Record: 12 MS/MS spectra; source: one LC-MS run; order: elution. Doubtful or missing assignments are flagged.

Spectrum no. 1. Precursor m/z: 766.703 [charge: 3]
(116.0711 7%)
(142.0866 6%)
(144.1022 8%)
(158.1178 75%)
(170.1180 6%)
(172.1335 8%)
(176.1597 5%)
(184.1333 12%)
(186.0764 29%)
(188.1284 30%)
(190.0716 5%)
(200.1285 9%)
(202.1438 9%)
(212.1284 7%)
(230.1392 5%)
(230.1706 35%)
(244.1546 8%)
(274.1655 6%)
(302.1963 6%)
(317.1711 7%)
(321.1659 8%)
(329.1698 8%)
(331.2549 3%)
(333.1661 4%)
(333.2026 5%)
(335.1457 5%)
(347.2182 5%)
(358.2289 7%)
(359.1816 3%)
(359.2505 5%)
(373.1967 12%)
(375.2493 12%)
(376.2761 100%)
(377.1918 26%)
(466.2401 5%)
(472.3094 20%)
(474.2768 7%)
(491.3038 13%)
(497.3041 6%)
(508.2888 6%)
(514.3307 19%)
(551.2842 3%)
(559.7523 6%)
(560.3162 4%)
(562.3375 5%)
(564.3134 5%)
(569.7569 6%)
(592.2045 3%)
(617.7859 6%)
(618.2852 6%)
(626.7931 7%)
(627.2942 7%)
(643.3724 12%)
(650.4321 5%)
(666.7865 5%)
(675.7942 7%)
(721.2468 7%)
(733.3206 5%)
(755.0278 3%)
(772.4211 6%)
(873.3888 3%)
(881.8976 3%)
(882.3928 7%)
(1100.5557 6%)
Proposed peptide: (+229.16)-QREEQAEPDGTEVADK(+229.16) with a calcium ion in place of two protons (+37.947 Da) (unlocalised)
Match confidence: 90%
Lower-ranked matches: nothing close
Measured neutral mass: 2297.087 Da
What each peak is: 376.2761 is y1 | 230.1706 is intact tag | 514.3307 is b2 | 491.3038 is y2 | 643.3724 is b3 | 474.2768 is y2-NH3 | 675.7942 is b9++ | 358.2289 is b1 | 569.7569 is b7++ | 618.2852 is b8++ | 497.3041 is b2-NH3 | 666.7865 is b9-H2O++ | 562.3375 is y3 | 359.2505 is y1-NH3

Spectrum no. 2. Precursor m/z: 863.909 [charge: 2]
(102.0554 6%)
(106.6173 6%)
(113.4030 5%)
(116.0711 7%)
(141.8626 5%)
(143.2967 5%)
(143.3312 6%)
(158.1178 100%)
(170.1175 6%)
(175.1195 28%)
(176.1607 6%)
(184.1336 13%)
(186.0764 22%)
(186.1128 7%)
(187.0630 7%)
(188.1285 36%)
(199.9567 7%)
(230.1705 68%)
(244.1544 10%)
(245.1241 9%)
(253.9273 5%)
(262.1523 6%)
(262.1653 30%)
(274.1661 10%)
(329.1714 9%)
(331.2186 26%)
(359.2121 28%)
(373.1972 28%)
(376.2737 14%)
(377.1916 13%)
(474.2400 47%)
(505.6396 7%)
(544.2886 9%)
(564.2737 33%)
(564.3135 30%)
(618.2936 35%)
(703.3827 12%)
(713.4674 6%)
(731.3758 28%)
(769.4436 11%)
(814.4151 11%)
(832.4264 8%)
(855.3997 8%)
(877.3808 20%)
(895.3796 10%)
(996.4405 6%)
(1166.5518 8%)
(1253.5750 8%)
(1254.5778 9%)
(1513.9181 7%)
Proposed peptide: (+229.16)-EDSGITW(+15.99)ETNSSR
Match confidence: 75%
Lower-ranked matches: nothing close
Measured neutral mass: 1725.803 Da
What each peak is: 230.1705 is intact tag | 474.2400 is b2 | 618.2936 is b4 | 564.2737 is y5 | 359.2121 is b1 | 731.3758 is b5 | 175.1195 is y1 | 331.2186 is a1 | 877.3808 is y7-H2O | 703.3827 is a5 | 814.4151 is b6-H2O | 895.3796 is y7 | 245.1241 is y2-NH3 | 1254.5778 is y11 isotope | 1253.5750 is y11 | 1166.5518 is y10 | 855.3997 is prec-NH3++ | 832.4264 is b6 | 102.0554 is E immonium | 996.4405 is y8 | 262.1523 is y2

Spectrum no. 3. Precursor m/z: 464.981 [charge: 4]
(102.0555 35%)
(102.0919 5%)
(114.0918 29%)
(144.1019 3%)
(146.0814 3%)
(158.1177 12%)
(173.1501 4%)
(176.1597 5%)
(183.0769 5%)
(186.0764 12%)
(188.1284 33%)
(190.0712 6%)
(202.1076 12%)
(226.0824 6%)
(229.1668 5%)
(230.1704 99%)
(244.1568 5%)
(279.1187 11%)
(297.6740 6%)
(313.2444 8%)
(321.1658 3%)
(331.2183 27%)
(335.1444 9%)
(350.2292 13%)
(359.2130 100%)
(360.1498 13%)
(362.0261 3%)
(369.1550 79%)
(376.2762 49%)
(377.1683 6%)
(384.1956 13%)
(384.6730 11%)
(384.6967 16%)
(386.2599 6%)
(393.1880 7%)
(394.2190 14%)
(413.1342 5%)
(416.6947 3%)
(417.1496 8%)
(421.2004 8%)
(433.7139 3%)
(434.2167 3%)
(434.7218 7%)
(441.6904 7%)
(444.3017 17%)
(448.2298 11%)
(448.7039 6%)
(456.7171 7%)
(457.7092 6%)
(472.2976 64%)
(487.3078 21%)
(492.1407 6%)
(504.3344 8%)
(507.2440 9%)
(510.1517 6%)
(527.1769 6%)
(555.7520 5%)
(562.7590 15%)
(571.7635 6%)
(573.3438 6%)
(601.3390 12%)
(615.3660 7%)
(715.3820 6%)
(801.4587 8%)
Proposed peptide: (+229.16)-ELENEVENEQK(+229.16), carrying a calcium ion in place of two protons (+37.947 Da) at an undetermined site
Match confidence: 90%
Lower-ranked matches: nothing close
Measured neutral mass: 1855.895 Da
What each peak is: 359.2130 is b1 | 230.1704 is intact tag | 472.2976 is b2 | 376.2762 is y1 | 102.0555 is E immonium | 331.2183 is a1 | 487.3078 is y2-NH3 | 444.3017 is a2 | 562.7590 is y7-H2O++ | 601.3390 is b3 | 384.6730 is y4-NH3++ | 507.2440 is y6++ | 504.3344 is y2 | 393.1880 is y4++ | 510.1517 is internal VENE(+37.95) | 715.3820 is b4 | 448.7039 is y5-H2O++ | 457.7092 is y5++ | 573.3438 is a3 | 571.7635 is y7++ | 244.1568 is y2-NH3++

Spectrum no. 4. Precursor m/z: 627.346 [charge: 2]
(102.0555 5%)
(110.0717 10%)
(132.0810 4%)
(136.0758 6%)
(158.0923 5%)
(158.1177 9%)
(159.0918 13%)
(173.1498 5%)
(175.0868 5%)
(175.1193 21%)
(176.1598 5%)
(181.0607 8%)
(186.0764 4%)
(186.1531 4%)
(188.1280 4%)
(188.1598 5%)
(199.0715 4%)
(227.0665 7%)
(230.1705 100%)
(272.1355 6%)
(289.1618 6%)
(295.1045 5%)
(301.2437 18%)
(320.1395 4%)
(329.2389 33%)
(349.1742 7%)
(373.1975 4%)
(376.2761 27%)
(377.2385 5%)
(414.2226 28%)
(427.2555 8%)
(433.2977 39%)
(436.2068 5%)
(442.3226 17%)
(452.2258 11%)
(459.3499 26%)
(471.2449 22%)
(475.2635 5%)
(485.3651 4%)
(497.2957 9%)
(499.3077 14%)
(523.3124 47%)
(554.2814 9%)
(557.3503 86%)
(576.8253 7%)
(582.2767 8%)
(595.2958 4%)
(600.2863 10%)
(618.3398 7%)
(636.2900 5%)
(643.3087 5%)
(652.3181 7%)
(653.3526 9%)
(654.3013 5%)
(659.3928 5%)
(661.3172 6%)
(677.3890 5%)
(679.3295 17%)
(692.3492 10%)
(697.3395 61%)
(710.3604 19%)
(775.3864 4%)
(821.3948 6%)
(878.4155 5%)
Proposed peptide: (+229.16)-VLDPEGK(+229.16) + a calcium ion in place of two protons (+37.947 Da) (site open)
Match confidence: 90%
Lower-ranked matches: nothing close
Measured neutral mass: 1252.677 Da
What each peak is: 230.1705 is intact tag | 557.3503 is b3 | 697.3395 is y4 | 433.2977 is y2 | 329.2389 is b1 | 376.2761 is y1 | 301.2437 is a1 | 442.3226 is b2 | 679.3295 is y4-H2O | 600.2863 is y3 | 582.2767 is y3-H2O | 618.3398 is prec-H2O++ | 349.1742 is y4++ | 821.3948 is b5 | 878.4155 is b6

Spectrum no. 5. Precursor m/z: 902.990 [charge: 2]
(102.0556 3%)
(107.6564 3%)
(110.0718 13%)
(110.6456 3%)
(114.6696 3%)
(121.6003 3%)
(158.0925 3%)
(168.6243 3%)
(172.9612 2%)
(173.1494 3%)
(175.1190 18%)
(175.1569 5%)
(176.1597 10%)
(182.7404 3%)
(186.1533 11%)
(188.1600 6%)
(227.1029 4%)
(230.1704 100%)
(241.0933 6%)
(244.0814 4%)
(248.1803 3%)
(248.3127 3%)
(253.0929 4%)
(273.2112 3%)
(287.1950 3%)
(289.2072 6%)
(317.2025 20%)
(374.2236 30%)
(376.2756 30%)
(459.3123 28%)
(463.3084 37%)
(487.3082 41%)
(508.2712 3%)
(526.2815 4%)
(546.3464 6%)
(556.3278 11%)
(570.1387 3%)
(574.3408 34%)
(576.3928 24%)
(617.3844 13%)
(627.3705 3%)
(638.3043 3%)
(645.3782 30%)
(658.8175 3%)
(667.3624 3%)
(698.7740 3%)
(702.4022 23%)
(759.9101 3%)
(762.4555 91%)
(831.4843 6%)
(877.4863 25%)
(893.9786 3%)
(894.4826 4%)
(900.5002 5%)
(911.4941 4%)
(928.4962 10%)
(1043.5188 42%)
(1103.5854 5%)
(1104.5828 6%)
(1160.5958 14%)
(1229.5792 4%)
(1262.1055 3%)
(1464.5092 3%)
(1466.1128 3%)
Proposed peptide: (+229.16)-SGLSAGPEN(+0.98)GELSK(+229.16)
Match confidence: 99%
Lower-ranked matches: nothing close
Molecular formula: C71[13C]8H131N17[15N]2O28
Measured neutral mass: 1803.965 Da
What each peak is: 230.1704 is intact tag | 762.4555 is y5 | 1043.5188 is b9 | 487.3082 is b3 | 463.3084 is y2 | 574.3408 is b4 | 376.2756 is y1 | 645.3782 is b5 | 374.2236 is b2 | 459.3123 is a3 | 877.4863 is y6 | 576.3928 is y3 | 702.4022 is b6 | 317.2025 is b1 | 1160.5958 is y9 | 617.3844 is a5 | 556.3278 is b4-H2O | 928.4962 is b8 | 1104.5828 is y8 isotope | 546.3464 is a4 | 289.2072 is a1 | 1103.5854 is y8 | 900.5002 is a8 | 894.4826 is prec-NH3++ | 227.1029 is internal PE | 1229.5792 is b11 | 893.9786 is prec-H2O++ | 627.3705 is b5-H2O | 102.0556 is E immonium

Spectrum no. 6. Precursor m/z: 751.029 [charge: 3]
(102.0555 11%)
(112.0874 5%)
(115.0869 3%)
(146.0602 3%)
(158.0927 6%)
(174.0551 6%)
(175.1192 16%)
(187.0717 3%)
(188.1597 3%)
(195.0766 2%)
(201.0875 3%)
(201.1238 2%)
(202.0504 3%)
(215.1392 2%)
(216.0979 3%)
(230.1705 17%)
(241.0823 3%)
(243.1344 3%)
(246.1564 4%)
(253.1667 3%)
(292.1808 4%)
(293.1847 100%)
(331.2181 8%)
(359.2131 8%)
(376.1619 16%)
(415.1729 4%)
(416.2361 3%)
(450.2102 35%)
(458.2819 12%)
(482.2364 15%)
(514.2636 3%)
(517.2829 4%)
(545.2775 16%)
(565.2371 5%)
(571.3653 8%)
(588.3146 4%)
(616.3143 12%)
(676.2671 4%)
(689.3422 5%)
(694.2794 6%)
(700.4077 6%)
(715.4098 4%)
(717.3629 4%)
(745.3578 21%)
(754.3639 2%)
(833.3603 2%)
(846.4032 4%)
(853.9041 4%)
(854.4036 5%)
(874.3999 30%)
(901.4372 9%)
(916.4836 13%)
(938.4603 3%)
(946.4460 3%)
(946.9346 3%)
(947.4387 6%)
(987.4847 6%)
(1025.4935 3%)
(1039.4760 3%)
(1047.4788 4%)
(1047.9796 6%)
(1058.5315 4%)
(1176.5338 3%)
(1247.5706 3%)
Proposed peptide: (+229.16)-EGEAEELATELREDGW(+31.99)R
Match confidence: 90%
Lower-ranked matches: nothing close
Molecular formula: C91[13C]4H148N25[15N]O37
Measured neutral mass: 2250.065 Da
What each peak is: 450.2102 is y3 | 874.3999 is b6 | 745.3578 is b5 | 230.1705 is intact tag | 376.1619 is y2-NH3 | 175.1192 is y1 | 545.2775 is b3 | 482.2364 is y7++ | 616.3143 is b4 | 102.0555 is E immonium | 901.4372 is b14++ | 359.2131 is b1 | 331.2181 is a1 | 987.4847 is b7 | 694.2794 is y5 | 947.4387 is y16++ isotope | 158.0927 is y1-NH3 | 112.0874 is R-NH3 immonium | 565.2371 is y4 | 854.4036 is y14++ isotope | 689.3422 is y11++ | 846.4032 is a6 | 517.2829 is a3 | 853.9041 is y14++ | 676.2671 is y5-H2O | 717.3629 is a5 | 1058.5315 is b8 | 514.2636 is internal LRED | 201.0875 is internal EA | 416.2361 is b2 | 187.0717 is internal GE | 1247.5706 is y10-NH3 | 1176.5338 is y9-NH3 | 243.1344 is internal EL | 946.9346 is y16++ | 946.4460 is y7-NH3 | 833.3603 is y6-NH3 | 215.1392 is internal EL-CO

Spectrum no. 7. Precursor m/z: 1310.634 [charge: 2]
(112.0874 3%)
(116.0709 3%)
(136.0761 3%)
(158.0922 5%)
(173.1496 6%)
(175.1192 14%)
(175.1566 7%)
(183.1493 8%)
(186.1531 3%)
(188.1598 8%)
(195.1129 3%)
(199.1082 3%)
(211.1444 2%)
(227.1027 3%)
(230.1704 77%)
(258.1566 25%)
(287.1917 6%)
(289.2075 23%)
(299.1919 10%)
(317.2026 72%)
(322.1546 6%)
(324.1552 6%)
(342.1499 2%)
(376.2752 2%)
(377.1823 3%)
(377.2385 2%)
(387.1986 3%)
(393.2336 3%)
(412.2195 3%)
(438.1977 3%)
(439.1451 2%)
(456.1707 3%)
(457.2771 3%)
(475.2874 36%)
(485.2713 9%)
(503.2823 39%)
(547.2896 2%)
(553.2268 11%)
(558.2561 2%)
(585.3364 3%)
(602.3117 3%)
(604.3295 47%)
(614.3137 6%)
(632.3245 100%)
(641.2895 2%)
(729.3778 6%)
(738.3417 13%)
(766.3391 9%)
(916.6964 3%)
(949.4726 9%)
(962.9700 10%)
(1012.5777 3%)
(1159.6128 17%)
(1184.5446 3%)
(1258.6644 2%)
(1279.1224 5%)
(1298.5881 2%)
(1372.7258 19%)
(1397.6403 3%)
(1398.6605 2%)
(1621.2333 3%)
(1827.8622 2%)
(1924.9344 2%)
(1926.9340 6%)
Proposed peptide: (+229.16)-SWEPPENDGGVPISNYVVEM(+15.99)R
Match confidence: 90%
Lower-ranked matches: nothing close
Molecular formula: C112[13C]4H175N28[15N]O38S
Measured neutral mass: 2619.253 Da
What each peak is: 632.3245 is b3 | 230.1704 is intact tag | 317.2026 is b1 | 604.3295 is a3 | 503.2823 is b2 | 475.2874 is a2 | 258.1566 is y2-CH4SO | 289.2075 is a1 | 1372.7258 is y13-CH4SO | 1159.6128 is y10-CH4SO | 175.1192 is y1 | 553.2268 is internal PPEND | 485.2713 is b2-H2O | 949.4726 is y8-CH4SO | 183.1493 is internal PI-CO | 324.1552 is internal EPP | 322.1546 is y2 | 729.3778 is b4 | 614.3137 is b3-H2O | 158.0922 is y1-NH3 | 227.1027 is internal EP | 585.3364 is y5-CH4SO | 199.1082 is internal EP-CO | 112.0874 is R-NH3 immonium | 456.1707 is internal PEND | 136.0761 is Y immonium | 1184.5446 is b8 | 438.1977 is internal PPEN | 195.1129 is internal PP | 387.1986 is y3-CH4SO | 412.2195 is internal PISN | 377.1823 is internal NYV | 211.1444 is internal PI | 1298.5881 is b10 | 1924.9344 is y18-CH4SO

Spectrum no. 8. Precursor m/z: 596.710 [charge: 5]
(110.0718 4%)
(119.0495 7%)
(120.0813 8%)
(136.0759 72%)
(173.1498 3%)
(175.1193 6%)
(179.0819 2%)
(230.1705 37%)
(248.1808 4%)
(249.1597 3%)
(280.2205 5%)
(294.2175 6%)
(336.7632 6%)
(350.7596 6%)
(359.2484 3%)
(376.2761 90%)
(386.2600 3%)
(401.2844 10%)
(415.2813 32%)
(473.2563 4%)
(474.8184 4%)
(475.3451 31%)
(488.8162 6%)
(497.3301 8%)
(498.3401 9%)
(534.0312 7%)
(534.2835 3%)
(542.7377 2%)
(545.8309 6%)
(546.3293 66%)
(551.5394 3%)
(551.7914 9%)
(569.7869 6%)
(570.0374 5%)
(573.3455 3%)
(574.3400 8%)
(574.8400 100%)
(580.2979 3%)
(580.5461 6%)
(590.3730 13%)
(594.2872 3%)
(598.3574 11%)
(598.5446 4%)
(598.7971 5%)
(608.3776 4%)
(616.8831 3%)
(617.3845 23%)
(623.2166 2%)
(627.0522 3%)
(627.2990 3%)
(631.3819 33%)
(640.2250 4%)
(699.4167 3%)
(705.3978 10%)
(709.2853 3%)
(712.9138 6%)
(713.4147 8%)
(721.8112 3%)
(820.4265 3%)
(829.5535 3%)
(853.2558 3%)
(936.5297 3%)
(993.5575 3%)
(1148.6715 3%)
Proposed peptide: (+229.16)-K(+229.16)LEFDGLYITEQPEDDDVK(+229.16) with a potassium ion in place of a proton (+37.956 Da); the site is not settled
Match confidence: 90%
Lower-ranked matches: nothing close
Measured neutral mass: 2978.514 Da
What each peak is: 574.8400 is b6++ | 376.2761 is y1 | 136.0759 is Y immonium | 546.3293 is b5++ | 230.1705 is intact tag | 631.3819 is b7++ | 415.2813 is b3++ | 475.3451 is y2 | 590.3730 is y3 | 705.3978 is y4 | 120.0813 is F immonium | 713.4147 is b8++ isotope | 350.7596 is b2++ | 712.9138 is b8++ | 488.8162 is b4++ | 294.2175 is b1++ | 721.8112 is y10++ | 359.2484 is y1-NH3 | 573.3455 is y3-NH3 | 820.4265 is y5 | 829.5535 is b3 | 1148.6715 is b6 | 542.7377 is y7++

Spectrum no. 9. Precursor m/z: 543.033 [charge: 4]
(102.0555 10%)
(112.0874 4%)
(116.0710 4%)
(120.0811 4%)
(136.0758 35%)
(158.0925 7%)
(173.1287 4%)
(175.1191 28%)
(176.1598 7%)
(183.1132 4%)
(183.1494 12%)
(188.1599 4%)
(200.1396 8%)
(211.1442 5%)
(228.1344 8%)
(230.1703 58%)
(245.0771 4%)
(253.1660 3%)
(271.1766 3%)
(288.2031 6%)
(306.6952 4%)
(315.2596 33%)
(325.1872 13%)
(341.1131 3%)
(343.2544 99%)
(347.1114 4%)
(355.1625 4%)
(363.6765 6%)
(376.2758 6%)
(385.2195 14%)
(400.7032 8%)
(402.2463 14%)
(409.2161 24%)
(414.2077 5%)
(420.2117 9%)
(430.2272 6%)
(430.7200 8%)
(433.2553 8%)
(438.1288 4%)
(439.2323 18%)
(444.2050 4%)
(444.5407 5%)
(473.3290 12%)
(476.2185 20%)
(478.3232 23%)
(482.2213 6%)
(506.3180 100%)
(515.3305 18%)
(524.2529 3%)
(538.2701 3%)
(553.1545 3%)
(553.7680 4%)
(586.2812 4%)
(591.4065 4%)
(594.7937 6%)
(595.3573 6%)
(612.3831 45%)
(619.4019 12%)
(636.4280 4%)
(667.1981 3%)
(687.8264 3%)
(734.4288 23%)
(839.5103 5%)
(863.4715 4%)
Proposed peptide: (+229.16)-LYIDETVNDNIPLNLR with a calcium ion in place of two protons (+37.947 Da); the site is not settled
Match confidence: 90%
Lower-ranked matches: nothing close
Measured neutral mass: 2168.103 Da
What each peak is: 506.3180 is b2 | 343.2544 is b1 | 230.1703 is intact tag | 612.3831 is y5 | 136.0758 is Y immonium | 315.2596 is a1 | 175.1191 is y1 | 734.4288 is b4 | 478.3232 is a2 | 515.3305 is y4 | 385.2195 is y3-NH3 | 402.2463 is y3 | 325.1872 is internal NIP | 619.4019 is b3 | 183.1494 is internal IP-CO | 102.0555 is E immonium | 200.1396 is internal NI-CO | 228.1344 is internal NI | 158.0925 is y1-NH3 | 595.3573 is y5-NH3 | 288.2031 is y2 | 594.7937 is y10-NH3++ | 211.1442 is internal IP | 839.5103 is y7 | 306.6952 is y5++ | 245.0771 is internal DE | 591.4065 is a3 | 863.4715 is b5 | 553.7680 is y9++ | 112.0874 is R-NH3 immonium | 271.1766 is y2-NH3

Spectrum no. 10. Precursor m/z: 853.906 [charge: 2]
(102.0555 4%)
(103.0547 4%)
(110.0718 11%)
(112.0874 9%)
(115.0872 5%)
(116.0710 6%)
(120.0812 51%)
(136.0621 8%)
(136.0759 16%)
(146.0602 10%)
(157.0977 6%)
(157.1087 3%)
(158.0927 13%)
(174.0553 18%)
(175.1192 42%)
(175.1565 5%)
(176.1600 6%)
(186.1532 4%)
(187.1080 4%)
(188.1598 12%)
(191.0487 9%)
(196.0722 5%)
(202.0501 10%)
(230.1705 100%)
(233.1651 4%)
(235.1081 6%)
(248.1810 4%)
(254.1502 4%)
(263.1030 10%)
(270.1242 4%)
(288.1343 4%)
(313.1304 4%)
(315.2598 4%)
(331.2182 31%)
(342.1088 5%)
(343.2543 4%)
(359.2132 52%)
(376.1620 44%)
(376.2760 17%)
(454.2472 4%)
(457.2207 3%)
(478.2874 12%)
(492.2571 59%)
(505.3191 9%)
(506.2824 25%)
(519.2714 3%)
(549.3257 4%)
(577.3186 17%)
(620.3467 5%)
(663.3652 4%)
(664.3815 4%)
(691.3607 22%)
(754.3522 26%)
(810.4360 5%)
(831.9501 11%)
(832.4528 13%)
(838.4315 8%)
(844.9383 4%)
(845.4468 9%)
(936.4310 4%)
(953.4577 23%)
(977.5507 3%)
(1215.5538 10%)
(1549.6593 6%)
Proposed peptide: (+229.16)-EFANFDFDVW(+31.99)R
Match confidence: 90%
Lower-ranked matches: nothing close
Molecular formula: C77[13C]4H108N17[15N]O23
Measured neutral mass: 1705.797 Da
What each peak is: 230.1705 is intact tag | 492.2571 is y3 | 359.2132 is b1 | 120.0812 is F immonium | 376.1620 is y2-NH3 | 175.1192 is y1 | 331.2182 is a1 | 754.3522 is y5 | 506.2824 is b2 | 953.4577 is b6 | 691.3607 is b4 | 577.3186 is b3 | 158.0927 is y1-NH3 | 478.2874 is a2 | 1215.5538 is b8 | 263.1030 is internal FD | 112.0874 is R-NH3 immonium | 838.4315 is b5 | 235.1081 is internal FD-CO | 810.4360 is a5 | 549.3257 is a3 | 936.4310 is b6-NH3 | 102.0555 is E immonium | 663.3652 is a4 | 157.1087 is y1-H2O

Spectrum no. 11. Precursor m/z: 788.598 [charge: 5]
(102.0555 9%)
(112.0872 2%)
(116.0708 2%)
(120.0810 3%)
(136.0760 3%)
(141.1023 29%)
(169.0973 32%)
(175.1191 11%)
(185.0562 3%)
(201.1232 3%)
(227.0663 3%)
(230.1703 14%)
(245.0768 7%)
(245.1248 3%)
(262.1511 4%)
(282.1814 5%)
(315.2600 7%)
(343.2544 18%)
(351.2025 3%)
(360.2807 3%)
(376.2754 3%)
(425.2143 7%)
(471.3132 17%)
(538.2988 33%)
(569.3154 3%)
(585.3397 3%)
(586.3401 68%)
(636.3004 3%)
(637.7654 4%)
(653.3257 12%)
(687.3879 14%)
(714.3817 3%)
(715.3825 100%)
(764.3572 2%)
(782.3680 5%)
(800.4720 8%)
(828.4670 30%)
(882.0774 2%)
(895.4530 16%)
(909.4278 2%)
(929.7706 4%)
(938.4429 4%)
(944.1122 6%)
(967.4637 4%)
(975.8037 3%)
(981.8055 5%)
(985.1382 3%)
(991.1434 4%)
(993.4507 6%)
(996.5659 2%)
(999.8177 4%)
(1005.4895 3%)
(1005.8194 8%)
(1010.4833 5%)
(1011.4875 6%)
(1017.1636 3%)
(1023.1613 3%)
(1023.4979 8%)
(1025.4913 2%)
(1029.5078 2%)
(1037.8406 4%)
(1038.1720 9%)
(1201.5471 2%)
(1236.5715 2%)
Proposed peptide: (+229.16)-IQDEIPALSVSRPQTGLSFLGPEPEDLEDLYSR with a calcium ion in place of two protons (+37.947 Da); the site is not settled
Match confidence: 90%
Lower-ranked matches: nothing close
Measured neutral mass: 3937.954 Da
What each peak is: 715.3825 is b4 | 586.3401 is b3 | 538.2988 is y4 | 169.0973 is internal PA | 828.4670 is b5 | 141.1023 is internal PA-CO | 343.2544 is b1 | 471.3132 is b2 | 895.4530 is y7 | 687.3879 is a4 | 230.1703 is intact tag | 653.3257 is y5 | 175.1191 is y1 | 1038.1720 is y28+++ isotope | 102.0555 is E immonium | 1005.8194 is y27+++ isotope | 800.4720 is a5 | 245.0768 is internal DE | 315.2600 is a1 | 425.2143 is y3 | 993.4507 is y8-NH3 | 944.1122 is y25+++ | 1011.4875 is y8 isotope | 282.1814 is internal IPA | 1010.4833 is y8 | 981.8055 is y26+++ | 782.3680 is y6 | 1037.8406 is y28+++ | 637.7654 is y10++ | 262.1511 is y2 | 1005.4895 is y27+++ | 245.1248 is y2-NH3 | 136.0760 is Y immonium | 120.0810 is F immonium | 201.1232 is internal LS | 227.0663 is internal DE-H2O | 569.3154 is b3-NH3 | 636.3004 is y5-NH3 | 882.0774 is y23+++ | 112.0872 is R-NH3 immonium | 996.5659 is b7 | 764.3572 is y6-H2O

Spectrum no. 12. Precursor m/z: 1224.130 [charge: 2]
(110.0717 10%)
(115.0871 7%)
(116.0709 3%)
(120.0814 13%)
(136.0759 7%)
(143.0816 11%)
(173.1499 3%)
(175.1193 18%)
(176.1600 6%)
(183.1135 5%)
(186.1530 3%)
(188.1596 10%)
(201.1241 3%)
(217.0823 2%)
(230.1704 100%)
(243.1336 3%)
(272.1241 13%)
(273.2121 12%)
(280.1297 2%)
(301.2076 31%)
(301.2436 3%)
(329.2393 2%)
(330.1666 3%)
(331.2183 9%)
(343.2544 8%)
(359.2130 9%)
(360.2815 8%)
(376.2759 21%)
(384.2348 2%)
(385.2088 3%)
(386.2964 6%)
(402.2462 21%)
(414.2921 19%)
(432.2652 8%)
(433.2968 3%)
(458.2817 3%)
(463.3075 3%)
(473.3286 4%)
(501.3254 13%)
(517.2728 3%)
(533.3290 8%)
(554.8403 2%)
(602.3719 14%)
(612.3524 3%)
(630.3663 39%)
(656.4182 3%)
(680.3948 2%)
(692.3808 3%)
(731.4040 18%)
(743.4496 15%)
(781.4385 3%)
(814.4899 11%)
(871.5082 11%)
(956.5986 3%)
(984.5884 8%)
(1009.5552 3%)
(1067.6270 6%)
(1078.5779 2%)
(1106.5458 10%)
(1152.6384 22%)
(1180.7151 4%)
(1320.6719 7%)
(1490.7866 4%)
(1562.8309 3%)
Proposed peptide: (+229.16)-LW(+3.99)FTLDSPPEDWTYSK(+229.16)
Match confidence: 40%
Lower-ranked matches: nothing close
Measured neutral mass: 2446.245 Da
What each peak is: 230.1704 is intact tag | 376.2759 is y1 | 120.0814 is F immonium | 533.3290 is b2 | 343.2544 is b1 | 136.0759 is Y immonium | 1009.5552 is b6 | 781.4385 is b4 | 463.3075 is y2 | 680.3948 is b3 | 1078.5779 is b7-H2O

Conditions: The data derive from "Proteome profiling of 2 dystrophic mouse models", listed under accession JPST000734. Species sampled: Mus musculus. Muscle cryosections lysed in SDS, filter-aided digestion with trypsin, TMT10plex labelling, IPG-IEF pH 3.7-4.9 peptide fractionation; nanoLC C18 with DMSO/formic acid gradient, Q Exactive data-dependent top-5 HCD. Sample conditions: strain: C57BL/6 background; material: tibialis anterior muscle; health: mixed: healthy and Duchenne muscular dystrophy models; multiplexed genotypes: wild type, mdx, mdx52 (3 mice each); fraction: IEF fraction 17. The peptides come from proteins digested with trypsin. Instrument: Q Exactive (fragmentation by HCD).